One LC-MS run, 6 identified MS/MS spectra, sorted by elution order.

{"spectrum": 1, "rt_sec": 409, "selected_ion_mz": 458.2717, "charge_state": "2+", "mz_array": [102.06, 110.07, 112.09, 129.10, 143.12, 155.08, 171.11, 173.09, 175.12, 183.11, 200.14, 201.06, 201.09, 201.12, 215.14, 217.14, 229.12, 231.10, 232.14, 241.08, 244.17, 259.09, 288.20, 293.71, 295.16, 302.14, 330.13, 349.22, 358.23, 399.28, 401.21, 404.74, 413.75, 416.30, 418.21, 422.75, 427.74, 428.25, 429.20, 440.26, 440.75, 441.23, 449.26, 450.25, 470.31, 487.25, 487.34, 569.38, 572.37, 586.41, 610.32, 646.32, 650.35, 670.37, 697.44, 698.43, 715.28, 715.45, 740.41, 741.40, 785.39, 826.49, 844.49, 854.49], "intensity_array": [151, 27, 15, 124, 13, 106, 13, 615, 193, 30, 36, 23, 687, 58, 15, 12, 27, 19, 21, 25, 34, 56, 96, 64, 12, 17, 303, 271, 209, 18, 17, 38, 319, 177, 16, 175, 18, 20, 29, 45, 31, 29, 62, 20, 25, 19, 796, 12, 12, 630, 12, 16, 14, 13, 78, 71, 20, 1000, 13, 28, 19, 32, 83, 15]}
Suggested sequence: AEEVAKLR - 99%
Modified residues: none
Chemical formula: C39H70N12O13
Precursor mass error: +11.3 ppm
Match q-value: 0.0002
From protein: Small ribosomal subunit protein uS5 (rpsE, A0A8S0W1Z3)
Protein positions: 150-157
Assigned peaks: immonium E = 102.06; immonium R-NH3 = 112.09; internal-VA-CO = 143.12; internal-VA = 171.11; a2 = 173.09; y1 = 175.12; internal-AK = 200.14; b2 = 201.09; internal-EV-CO = 201.12; internal-EV = 229.12; internal-EE-CO = 231.10; internal-EE-H2O = 241.08; y4^2+ = 244.17; internal-EE = 259.09; y2 = 288.20; y5^2+ = 293.71; a3 = 302.14; b3 = 330.13; y6-H2O^2+ = 349.22; y6^2+ = 358.23; y3-NH3 = 399.28; a4 = 401.21; y7-H2O^2+ = 413.75; y3 = 416.30; y7^2+ = 422.75; internal-EVAK = 428.25; b4 = 429.20; y4-NH3 = 470.31; y4 = 487.34; y5-NH3 = 569.38; y5 = 586.41; y6-H2O = 697.44; y6 = 715.45; y7-H2O = 826.49; y7 = 844.49

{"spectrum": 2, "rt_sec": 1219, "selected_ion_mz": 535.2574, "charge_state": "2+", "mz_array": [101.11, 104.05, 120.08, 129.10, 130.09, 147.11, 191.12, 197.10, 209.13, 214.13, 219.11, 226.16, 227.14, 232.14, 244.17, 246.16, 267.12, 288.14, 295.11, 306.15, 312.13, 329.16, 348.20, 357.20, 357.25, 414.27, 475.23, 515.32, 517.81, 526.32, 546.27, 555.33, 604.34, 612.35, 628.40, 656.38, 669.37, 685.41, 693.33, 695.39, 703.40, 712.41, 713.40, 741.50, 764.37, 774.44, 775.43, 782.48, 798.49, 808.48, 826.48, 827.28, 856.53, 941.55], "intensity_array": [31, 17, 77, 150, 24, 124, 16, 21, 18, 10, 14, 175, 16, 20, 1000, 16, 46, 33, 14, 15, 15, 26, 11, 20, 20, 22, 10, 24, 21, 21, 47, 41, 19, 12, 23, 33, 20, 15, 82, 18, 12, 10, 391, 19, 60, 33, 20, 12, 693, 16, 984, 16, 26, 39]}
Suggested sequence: ASFAFANDAR - 90%
Modified residues: none
Chemical formula: C47H68N14O15
Precursor mass error: +1.3 ppm
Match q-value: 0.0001
From protein: Sulfur carrier protein FdhD (fdhD, A0A8S0W2J8)
Protein positions: 109-118
Assigned peaks: immonium F = 120.08; y2 = 246.16; b3-H2O = 288.14; b3 = 306.15; y4 = 475.23; y5 = 546.27; y6 = 693.33; y7 = 764.37
Probable co-eluting peptide: GRDLLTGLPK (2+), giving y1 = 147.11; b2 = 214.13; y2 = 244.17; b3 = 329.16; y3 = 357.25; y4 = 414.27; y5 = 515.32; y6 = 628.40; b6 = 656.38; b7 = 713.40; y7 = 741.50; b8 = 826.48

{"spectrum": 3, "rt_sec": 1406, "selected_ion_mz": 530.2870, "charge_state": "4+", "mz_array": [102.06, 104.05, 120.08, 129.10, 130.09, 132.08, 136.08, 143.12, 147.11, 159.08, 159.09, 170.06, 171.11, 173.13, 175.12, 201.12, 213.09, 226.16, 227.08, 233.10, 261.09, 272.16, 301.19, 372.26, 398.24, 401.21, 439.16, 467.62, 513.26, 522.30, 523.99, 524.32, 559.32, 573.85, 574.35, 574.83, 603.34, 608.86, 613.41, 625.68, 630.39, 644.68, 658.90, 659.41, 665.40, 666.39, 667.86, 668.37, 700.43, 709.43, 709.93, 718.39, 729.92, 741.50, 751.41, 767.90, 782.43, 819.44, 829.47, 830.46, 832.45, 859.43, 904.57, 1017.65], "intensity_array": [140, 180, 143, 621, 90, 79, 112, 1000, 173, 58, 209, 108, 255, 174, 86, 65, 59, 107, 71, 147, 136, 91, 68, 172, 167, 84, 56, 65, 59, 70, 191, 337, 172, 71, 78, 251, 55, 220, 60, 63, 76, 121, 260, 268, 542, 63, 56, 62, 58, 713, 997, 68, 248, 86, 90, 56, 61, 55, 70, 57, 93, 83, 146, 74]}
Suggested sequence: WGPDVKTWPARPSEIPPGK - 90%
Modified residues: none
Chemical formula: C99H148N26O26
Precursor mass error: +6.2 ppm
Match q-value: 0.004
From protein: UDP-N-acetylmuramoyl-tripeptide--D-alanyl-D-alanine ligase (murF, A0A8S0WHS8)
Protein positions: 71-89
Assigned peaks: immonium E = 102.06; y1-H2O = 129.10; y1-NH3 = 130.09; y1 = 147.11; immonium W = 159.09; y3 = 301.19; y4 = 398.24; y11^2+ = 574.83; y17^3+ = 625.68; y18^3+ = 644.68; y12^2+ = 667.86; y12^2+ M+1 = 668.37; y13^2+ = 718.39; y14^2+ = 782.43
Probable co-eluting peptide: GLTGLEIYKQLPKK (3+), giving b2 = 171.11; b3 = 272.16; y3 = 372.26; y5 = 613.41; y6 = 741.50; y8 = 1017.65

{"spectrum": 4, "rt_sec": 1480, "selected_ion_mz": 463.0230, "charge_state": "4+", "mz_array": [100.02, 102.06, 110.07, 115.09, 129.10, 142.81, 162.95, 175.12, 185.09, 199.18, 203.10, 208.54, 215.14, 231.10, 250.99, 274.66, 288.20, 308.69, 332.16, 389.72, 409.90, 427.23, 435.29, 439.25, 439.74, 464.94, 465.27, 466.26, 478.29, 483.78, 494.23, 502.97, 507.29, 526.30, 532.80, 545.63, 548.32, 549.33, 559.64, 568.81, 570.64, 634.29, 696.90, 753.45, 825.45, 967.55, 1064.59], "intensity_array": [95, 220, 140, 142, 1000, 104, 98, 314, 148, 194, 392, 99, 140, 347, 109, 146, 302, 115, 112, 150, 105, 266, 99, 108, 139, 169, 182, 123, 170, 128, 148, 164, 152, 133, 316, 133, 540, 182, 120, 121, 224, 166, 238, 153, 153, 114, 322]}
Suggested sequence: TEILSLKPYAGKPYLR - 99%
Modified residues: none
Chemical formula: C87H141N21O23
Precursor mass error: +6.5 ppm
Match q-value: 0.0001
From protein: Histidinol-phosphate aminotransferase (hisC, A0A8S0W986)
Protein positions: 16-31
Assigned peaks: immonium E = 102.06; y1 = 175.12; a2 = 203.10; b2 = 231.10; y4^2+ = 274.66; y2 = 288.20; internal-PYA = 332.16; b4-H2O = 439.25; y12^3+ = 464.94; y12^3+ M+1 = 465.27; y9^2+ = 532.80; y4 = 548.32; y12^2+ = 696.90; y13^2+ = 753.45; y8 = 967.55; y9 = 1064.59

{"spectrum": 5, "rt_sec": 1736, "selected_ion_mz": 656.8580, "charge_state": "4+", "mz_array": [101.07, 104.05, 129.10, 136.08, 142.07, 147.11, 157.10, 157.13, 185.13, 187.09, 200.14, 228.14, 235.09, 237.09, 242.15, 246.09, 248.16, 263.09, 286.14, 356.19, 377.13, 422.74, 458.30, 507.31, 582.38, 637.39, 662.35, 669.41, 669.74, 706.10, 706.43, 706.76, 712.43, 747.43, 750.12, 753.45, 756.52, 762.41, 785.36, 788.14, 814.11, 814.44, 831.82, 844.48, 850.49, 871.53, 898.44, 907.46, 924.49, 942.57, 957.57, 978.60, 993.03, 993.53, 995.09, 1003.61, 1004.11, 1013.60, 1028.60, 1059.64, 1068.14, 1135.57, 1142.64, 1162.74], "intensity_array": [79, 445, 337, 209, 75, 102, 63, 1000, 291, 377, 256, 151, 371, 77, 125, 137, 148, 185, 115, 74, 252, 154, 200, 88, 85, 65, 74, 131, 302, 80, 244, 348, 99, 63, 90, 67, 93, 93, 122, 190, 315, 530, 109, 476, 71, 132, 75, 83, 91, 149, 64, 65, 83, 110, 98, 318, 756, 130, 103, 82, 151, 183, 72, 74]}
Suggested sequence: AIGVEVAHGGSILDYEAADGKLPLTK - 90%
Modified residues: none
Chemical formula: C117H190N30O38
Precursor mass error: +6.5 ppm
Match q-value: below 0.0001
From protein: Alcohol dehydrogenase (DEACI_1273, A0A8S0X475)
Protein positions: 112-137
Assigned peaks: y1-H2O = 129.10; immonium Y = 136.08; y1 = 147.11; a2 = 157.13; b2 = 185.13; b3 = 242.15; y2 = 248.16; internal-GVE = 286.14; y4 = 458.30; y10^2+ = 507.31; y19^3+ = 662.35; y24^3+ = 814.11; y24^3+ M+1 = 814.44; y8 = 871.53; y18^2+ = 924.49; y9 = 942.57; y19^2+ = 993.03; y19^2+ M+1 = 993.53; y10 = 1013.60; y11 = 1142.64

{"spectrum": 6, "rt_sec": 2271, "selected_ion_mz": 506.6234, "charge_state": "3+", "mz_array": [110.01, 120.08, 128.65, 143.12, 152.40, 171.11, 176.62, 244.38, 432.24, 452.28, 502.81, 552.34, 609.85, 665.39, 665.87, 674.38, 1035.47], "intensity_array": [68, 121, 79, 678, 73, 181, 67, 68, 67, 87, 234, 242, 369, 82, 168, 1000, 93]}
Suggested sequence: GIEDVTAFLLRQR - 90%
Modified residues: none
Chemical formula: C67H112N20O20
Precursor mass error: +8.0 ppm
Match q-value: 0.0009
From protein: Uncharacterized protein (DEACI_0353, A0A8S0W4J8)
Protein positions: 170-182
Assigned peaks: immonium F = 120.08; a2 = 143.12; b2 = 171.11; y7^2+ = 452.28; y8^2+ = 502.81; y9^2+ = 552.34; y10^2+ = 609.85; y11^2+ = 674.38

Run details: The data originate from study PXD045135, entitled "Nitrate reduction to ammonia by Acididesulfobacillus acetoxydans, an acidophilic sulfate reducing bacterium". The sample analysed here came from Acididesulfobacillus acetoxydans. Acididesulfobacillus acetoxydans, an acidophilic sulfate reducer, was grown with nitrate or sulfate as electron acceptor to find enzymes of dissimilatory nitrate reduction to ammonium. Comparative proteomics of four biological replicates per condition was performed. Recorded for this sample: strain: DSM 29876; material: cells; medium: anoxic basal medium with glycerol and yeast extract; time: mid-exponential phase; treatment: sulfate as electron acceptor (20 mM sulfate). Peptides were produced with trypsin as the protease. Spectra from Orbitrap Exploris 480, fragmentation method HCD.